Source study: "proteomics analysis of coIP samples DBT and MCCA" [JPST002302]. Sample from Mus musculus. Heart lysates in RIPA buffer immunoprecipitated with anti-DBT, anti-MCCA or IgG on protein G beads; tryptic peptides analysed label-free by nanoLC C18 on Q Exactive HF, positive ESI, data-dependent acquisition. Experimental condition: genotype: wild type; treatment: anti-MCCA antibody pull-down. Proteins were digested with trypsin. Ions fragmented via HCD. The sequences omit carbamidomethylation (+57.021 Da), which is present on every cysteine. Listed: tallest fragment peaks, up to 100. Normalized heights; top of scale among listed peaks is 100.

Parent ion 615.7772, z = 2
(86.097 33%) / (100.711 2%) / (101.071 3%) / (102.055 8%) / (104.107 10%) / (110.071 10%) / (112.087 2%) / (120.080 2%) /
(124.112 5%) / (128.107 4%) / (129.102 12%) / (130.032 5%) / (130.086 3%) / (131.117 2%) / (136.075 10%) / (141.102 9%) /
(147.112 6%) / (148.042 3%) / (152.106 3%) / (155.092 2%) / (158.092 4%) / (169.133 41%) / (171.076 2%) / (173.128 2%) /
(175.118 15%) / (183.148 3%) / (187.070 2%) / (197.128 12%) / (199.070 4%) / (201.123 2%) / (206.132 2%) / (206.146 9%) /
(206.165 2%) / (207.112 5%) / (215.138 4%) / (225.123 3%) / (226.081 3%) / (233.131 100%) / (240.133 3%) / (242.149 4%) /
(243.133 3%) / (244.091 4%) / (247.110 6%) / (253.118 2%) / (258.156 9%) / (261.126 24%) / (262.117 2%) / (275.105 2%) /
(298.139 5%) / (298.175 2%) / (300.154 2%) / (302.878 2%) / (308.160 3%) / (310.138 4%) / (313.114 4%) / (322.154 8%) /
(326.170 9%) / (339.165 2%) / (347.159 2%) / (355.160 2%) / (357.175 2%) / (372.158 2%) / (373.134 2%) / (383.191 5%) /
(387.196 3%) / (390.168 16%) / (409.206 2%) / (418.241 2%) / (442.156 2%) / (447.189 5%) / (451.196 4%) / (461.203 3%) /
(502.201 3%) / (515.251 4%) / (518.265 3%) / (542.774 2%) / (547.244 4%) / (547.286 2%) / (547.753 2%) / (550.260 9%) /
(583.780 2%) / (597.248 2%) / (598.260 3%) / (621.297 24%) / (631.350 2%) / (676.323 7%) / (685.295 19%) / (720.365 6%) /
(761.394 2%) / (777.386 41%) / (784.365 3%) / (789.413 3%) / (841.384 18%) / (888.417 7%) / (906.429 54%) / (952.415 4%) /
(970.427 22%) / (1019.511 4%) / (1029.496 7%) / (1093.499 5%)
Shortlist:
1. M(+15.99)IEGVAYEM(+15.99)R (confidence 99%)
PTMs: oxidation on M1 and oxidation on M9 | Chemical formula: C51H83N13O18S2 | Precursor mass error: -1.8 ppm | Explained intensity: 62% | Bonds covered: 7 of 9 | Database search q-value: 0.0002 | Species: Mus musculus
Assigned peaks: y1 at 175.12; y2 at 322.15; y3 at 451.20; y5 at 685.30; y6 at 784.37; y7 at 841.38; y8 at 970.43; b2 at 261.13; b3 at 390.17; b4 at 447.19; y1-NH3 at 158.09; y2-CH4SO at 258.16; y3-CH4SO at 387.20; y4-CH4SO at 550.26; y5-CH4SO at 621.30; y6-CH4SO at 720.37; y7-CH4SO at 777.39; y8-CH4SO at 906.43; y8-H2O at 952.42; y9-CH4SO at 1019.51; b2-CH4SO at 197.13; b3-CH4SO at 326.17; b3-H2O at 372.16; b4-CH4SO at 383.19; a2 at 233.13; precursor-CH4SO(2+) at 583.78; int. IEG at 300.15; int. EGVA at 357.18; Imm-L/I at 86.10; Imm-E at 102.06; Imm-R-NH3 at 112.09; Imm-Y at 136.08